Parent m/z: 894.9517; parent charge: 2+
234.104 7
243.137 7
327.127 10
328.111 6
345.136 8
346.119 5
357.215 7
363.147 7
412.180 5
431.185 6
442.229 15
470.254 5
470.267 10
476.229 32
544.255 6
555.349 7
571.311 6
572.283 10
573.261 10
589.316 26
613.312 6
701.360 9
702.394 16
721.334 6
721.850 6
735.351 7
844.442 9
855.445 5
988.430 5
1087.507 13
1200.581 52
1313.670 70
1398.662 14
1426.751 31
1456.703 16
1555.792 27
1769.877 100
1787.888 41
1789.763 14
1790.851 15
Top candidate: AAVAEMKDGDVILLENT (confidence 99%)
Calculated monoisotopic mass: 1787.8975 Da
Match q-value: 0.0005
Cleavage: one end was not made by the enzyme
Order not shown by the fragments: A1-E5, D8-D10, N16-T17
What each peak is:
y2	234.104
y3	363.147
y4	476.229
y5	589.316
y6	702.394
b5	442.229
b6	573.261
b7	701.360
b10	988.430
b11	1087.507
b11 2+	544.255
b12	1200.581
b13	1313.670
b14	1426.751
b15	1555.792
y3-H2O	345.136
y3-NH3	346.119
y5-H2O	571.311
y5-NH3	572.283
int LLEN	470.254

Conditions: The proteins underwent trypsin digestion.